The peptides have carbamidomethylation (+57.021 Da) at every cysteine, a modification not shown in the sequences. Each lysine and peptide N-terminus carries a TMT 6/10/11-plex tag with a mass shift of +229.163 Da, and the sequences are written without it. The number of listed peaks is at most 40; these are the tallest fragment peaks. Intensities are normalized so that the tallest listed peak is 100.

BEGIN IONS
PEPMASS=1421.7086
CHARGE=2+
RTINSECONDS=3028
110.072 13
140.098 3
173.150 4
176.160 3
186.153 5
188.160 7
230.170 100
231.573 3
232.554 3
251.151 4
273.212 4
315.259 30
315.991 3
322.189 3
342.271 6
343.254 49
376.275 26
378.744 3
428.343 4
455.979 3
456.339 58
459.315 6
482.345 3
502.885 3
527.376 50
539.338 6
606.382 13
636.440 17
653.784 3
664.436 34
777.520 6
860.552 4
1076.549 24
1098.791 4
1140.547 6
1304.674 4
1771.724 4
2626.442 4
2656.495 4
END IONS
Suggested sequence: ILAHLTGTEFM(ox)QDPDEEFM(ox)K
Reliability: 90%
Formula: C120[13C]8H198N26[15N]2O40S2
Calculated monoisotopic mass: 2841.3971 Da
Error: +2.0 ppm
Cleavages seen: 7 of 19
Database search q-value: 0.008
Taxon: Mus musculus
Measured neutral mass: 2841.403 Da
Matched peaks: 110.072: H immonium, 230.170: cleaved tag, 251.151: int(HL), 315.259: a(1), 322.189: int(LAH), 343.254: b(1), 376.275: y(1), 428.343: a(2), 456.339: b(2), 459.315: y(2)-CH4SO, 527.376: b(3), 606.382: y(3)-CH4SO, 636.440: a(4), 664.436: b(4), 777.520: b(5), 860.552: b(6)-H2O, 1076.549: y(7)-CH4SO, 1140.547: y(7)

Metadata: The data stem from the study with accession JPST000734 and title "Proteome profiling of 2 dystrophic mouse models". The specimen is from Mus musculus. Experimental condition: strain: C57BL/6 background; material: tibialis anterior muscle; health: mixed: healthy and Duchenne muscular dystrophy models; time: 80 weeks of age; multiplexed genotypes: wild type, mdx, mdx52 (3 mice each); fraction: IEF fraction 35. Peptides were produced with trypsin as the protease. Tandem mass spectra were obtained on Q Exactive by means of HCD fragmentation.